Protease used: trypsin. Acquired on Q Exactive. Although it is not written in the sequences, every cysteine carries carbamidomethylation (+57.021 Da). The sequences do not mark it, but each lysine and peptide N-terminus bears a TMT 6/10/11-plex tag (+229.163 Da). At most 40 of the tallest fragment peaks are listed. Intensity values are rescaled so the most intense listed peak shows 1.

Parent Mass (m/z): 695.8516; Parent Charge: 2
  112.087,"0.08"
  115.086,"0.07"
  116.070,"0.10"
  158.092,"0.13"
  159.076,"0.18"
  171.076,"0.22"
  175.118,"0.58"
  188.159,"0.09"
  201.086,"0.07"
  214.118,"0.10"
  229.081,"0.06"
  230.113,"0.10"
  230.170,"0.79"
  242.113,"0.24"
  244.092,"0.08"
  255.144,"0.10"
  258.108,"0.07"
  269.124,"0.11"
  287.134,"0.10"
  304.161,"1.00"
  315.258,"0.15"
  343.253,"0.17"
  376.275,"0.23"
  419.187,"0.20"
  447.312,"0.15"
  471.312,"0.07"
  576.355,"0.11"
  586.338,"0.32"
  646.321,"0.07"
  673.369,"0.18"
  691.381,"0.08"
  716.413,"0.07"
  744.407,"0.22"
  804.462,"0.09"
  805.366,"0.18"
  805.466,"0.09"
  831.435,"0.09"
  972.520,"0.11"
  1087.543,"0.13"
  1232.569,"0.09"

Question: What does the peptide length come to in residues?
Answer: It contains 10 residues.

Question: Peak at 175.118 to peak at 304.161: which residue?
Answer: Taking the difference yields 129.043, in agreement with glutamate (E), residue mass 129.043.

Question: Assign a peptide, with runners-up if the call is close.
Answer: LQDSALDDER (prob. 0.99)

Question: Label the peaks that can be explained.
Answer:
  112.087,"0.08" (Imm-R-NH3)
  115.086,"0.07" (unassigned)
  116.070,"0.10" (unassigned)
  158.092,"0.13" (y1-NH3)
  159.076,"0.18" (int(SA))
  171.076,"0.22" (unassigned)
  175.118,"0.58" (y1)
  188.159,"0.09" (unassigned)
  201.086,"0.07" (unassigned)
  214.118,"0.10" (unassigned)
  229.081,"0.06" (unassigned)
  230.113,"0.10" (unassigned)
  230.170,"0.79" (cleaved tag)
  242.113,"0.24" (unassigned)
  244.092,"0.08" (int(QD))
  255.144,"0.10" (unassigned)
  258.108,"0.07" (unassigned)
  269.124,"0.11" (unassigned)
  287.134,"0.10" (y2-NH3)
  304.161,"1.00" (y2)
  315.258,"0.15" (a1)
  343.253,"0.17" (b1)
  376.275,"0.23" (unassigned)
  419.187,"0.20" (y3)
  447.312,"0.15" (unassigned)
  471.312,"0.07" (b2)
  576.355,"0.11" (unassigned)
  586.338,"0.32" (b3)
  646.321,"0.07" (unassigned)
  673.369,"0.18" (b4)
  691.381,"0.08" (unassigned)
  716.413,"0.07" (a5)
  744.407,"0.22" (b5)
  804.462,"0.09" (unassigned)
  805.366,"0.18" (y7)
  805.466,"0.09" (unassigned)
  831.435,"0.09" (unassigned)
  972.520,"0.11" (b7)
  1087.543,"0.13" (b8)
  1232.569,"0.09" (unassigned)

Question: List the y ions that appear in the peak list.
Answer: y1, y2, y3 and y7.

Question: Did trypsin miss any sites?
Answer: Missed sites: 0.

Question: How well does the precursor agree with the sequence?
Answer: Using the theoretical m/z of 695.8542, one obtains an error of -3.8 ppm.